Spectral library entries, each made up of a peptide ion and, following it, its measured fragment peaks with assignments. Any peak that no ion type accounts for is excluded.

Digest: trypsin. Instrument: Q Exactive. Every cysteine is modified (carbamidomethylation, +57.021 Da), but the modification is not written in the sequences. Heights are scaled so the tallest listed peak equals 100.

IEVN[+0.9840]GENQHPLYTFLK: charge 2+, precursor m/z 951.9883
136.08 6 immonium Y
147.11 29 y1
215.14 27 a2
243.13 77 b2
260.20 17 y2
342.20 6 b3
407.26 10 y3
416.14 4 int(N[+0.9840]GEN)
457.23 5 b4
508.31 29 y4
622.32 6 y10-NH3^2
643.28 5 b6
671.37 6 y5
723.87 44 y12^2
772.88 21 y13-NH3^2
781.39 78 y13^2
784.46 6 y6
822.42 9 y14-NH3^2
830.92 69 y14^2
864.47 20 y7-NH3
881.52 100 y7
895.45 9 y15^2
942.98 8 p-H2O^2
943.48 10 p-NH3^2
1018.57 26 y8
1019.57 27 y8+i
1022.45 39 b9
1446.73 10 y12
1561.76 39 y13
1660.83 9 y14
1661.83 17 y14+i
Confidence in the match: 99%

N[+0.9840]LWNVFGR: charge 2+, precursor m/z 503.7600
86.10 27 immonium L/I
120.08 4 immonium F
158.09 2 y1-NH3
159.09 100 immonium W
175.12 7 y1
186.12 2 int(NV-CO)
201.12 79 a2
214.12 2 int(NV)
215.11 2 y2-NH3
229.12 12 b2
232.14 12 y2
272.18 2 int(LW-CO)
300.17 2 int(LW)
301.13 12 int(WN)
362.18 4 y3-NH3
379.21 41 y3
381.19 26 y6-NH3^2
389.70 5 y6^2
397.19 2 b3-H2O
400.20 2 int(WNV)
415.20 4 b3
478.28 35 y4
495.25 5 p-NH3^2
512.22 3 b4-NH3
529.24 3 b4
575.29 8 y5-NH3
592.32 78 y5
611.29 2 b5-NH3
761.38 4 y6-NH3
778.40 69 y6
Confidence in the match: 95%